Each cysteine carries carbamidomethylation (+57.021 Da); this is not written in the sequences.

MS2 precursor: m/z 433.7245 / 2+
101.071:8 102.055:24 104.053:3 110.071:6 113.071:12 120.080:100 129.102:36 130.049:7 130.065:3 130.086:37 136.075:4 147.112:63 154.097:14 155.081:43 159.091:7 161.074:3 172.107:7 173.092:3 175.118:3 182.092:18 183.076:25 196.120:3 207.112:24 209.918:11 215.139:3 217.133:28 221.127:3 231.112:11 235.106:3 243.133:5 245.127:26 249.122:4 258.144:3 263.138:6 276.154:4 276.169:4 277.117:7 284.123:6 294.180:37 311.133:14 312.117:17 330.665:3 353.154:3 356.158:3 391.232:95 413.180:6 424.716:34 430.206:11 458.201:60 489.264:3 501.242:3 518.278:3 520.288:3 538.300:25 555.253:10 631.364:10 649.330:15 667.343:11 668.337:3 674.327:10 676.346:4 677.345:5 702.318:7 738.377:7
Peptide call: QAEFPFK [99%]
Mods: none
Formula: C42H59N9O11
Mass error: +1.2 ppm
Explained intensity: 74%
Cleavages seen: 6 of 6
Source protein: ZP domain-containing protein-like (LOC116286477, A0A6P8H8V9)
Observed mass: 865.434 Da
Termini: one end was not made by the enzyme
Order not fixed by the main ion series: none
Fragment assignments:
* 120.080 = imm F
* 391.232 = y3
* 147.112 = y1
* 458.201 = b4-18
* 294.180 = y2
* 130.086 = y1-17
* 129.102 = y1-18
* 424.716 = p-18^2+
* 217.133 = internal FP-28
* 245.127 = internal FP
* 183.076 = b2-17
* 538.300 = y4
* 102.055 = imm E
* 182.092 = b2-18
* 312.117 = b3-17
* 649.330 = y5-18
* 311.133 = b3-18
* 667.343 = y5
* 555.253 = b5-18
* 101.071 = a1
* 277.117 = internal EF
* 172.107 = a2
* 738.377 = y6
* 702.318 = b6-18
* 249.122 = internal EF-28
* 276.169 = y2-18
* 520.288 = y4-18

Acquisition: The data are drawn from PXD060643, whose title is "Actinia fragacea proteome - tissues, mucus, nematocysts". This one is from Actinia fragacea. Recorded for this sample: extract: SDT buffer protein extract, trypsin digest. Peptides were produced with trypsin as the protease. Source instrument: Q Exactive HF.